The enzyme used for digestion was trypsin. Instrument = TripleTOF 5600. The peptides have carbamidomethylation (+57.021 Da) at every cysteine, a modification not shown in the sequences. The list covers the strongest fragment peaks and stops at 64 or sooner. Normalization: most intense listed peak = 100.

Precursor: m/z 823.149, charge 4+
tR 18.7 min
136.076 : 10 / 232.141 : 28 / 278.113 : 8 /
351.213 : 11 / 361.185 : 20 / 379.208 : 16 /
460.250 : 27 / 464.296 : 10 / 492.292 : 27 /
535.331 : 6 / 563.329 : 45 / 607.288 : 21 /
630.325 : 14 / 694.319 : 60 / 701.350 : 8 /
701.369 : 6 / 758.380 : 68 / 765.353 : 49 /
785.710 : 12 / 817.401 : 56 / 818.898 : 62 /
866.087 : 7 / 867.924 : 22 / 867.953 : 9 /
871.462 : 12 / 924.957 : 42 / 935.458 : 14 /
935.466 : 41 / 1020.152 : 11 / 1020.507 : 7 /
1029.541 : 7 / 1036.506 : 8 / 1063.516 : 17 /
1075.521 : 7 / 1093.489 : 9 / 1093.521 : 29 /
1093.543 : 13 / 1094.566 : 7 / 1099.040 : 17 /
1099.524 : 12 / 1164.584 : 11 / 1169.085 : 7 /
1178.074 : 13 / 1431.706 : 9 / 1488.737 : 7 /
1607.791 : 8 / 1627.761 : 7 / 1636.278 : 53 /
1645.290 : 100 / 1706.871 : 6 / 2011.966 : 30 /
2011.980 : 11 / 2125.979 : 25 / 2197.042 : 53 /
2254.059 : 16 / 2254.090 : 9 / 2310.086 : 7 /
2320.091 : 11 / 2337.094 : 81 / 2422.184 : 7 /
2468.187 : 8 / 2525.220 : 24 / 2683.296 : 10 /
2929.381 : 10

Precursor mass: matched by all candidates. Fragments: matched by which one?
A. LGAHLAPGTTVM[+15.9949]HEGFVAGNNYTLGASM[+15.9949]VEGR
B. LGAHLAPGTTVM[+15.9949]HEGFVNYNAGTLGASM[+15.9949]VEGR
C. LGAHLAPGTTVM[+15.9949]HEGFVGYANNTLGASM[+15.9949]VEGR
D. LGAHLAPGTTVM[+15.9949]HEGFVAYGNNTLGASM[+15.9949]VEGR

The answer is B, LGAHLAPGTTVM[+15.9949]HEGFVNYNAGTLGASM[+15.9949]VEGR. Matched b and y ions: 23 for A, 31 for B, 23 for C and 23 for D.

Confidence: high
Labelled peaks: imm(Y) at 136.08, y2+ at 232.14, int. NY at 278.11, a4+ at 351.21, y3+ at 361.19, b4+ at 379.21, y4+ at 460.25, a5+ at 464.30, b5+ at 492.29, a6+ at 535.33, b6+ at 563.33, y5+ at 607.29, y6-CH4SO+ at 630.33, y6+ at 694.32, y7-CH4SO+ at 701.35, y8-CH4SO+ at 758.38, y7+ at 765.35, b23+++ at 785.71, precursor-NH3++++ at 818.90, b26+++ at 866.09, b17++ at 867.92, y9-CH4SO+ at 871.46, b18++ at 924.96, y9+ at 935.46, b30+++ at 1020.15, y11-CH4SO+ at 1029.54, y10+ at 1036.51, b20++ at 1063.52, y11-H2O+ at 1075.52, y11+ at 1093.52, b21++ at 1099.04, b21++ isotope at 1099.52, y12+ at 1164.58, b23++ at 1178.07, b14+ at 1431.71, b15+ at 1488.74, precursor++ at 1645.29, b19+ at 2011.97, b20+ at 2125.98, b21+ at 2197.04, b22+ at 2254.06, b23-H2O+ at 2337.09, b24+ at 2468.19, b25+ at 2525.22, b27+ at 2683.30, b29+ at 2929.38